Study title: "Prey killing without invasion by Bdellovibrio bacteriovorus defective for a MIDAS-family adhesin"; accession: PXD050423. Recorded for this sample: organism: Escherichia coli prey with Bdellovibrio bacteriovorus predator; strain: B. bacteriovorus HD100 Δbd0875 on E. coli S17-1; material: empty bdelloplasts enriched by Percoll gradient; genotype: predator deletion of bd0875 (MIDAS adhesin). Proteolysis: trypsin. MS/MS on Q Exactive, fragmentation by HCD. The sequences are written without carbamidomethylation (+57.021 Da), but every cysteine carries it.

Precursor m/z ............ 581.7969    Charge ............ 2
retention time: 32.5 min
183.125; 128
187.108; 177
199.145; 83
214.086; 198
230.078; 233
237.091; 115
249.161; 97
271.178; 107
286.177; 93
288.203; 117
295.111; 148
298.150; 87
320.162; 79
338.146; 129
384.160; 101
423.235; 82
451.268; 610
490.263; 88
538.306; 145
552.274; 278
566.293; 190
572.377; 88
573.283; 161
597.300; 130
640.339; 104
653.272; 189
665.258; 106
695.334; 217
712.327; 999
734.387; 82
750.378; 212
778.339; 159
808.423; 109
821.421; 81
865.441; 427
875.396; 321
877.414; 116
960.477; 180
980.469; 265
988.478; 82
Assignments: b6 712.327, y3 451.268, y7 865.441, b7 875.396, y8 980.469, y5 695.334, y4 566.293, a8 960.477, parent-NH3 2+ 573.283, b5 597.300, b3-NH3 338.146, b1 183.125, y2 288.203, y6 808.423, y2-NH3 271.178, b2 298.150, b8 988.478
Top hit: (+26.02)-RDGLEDYIR (85%)
Precursor mass error: +1.2 ppm | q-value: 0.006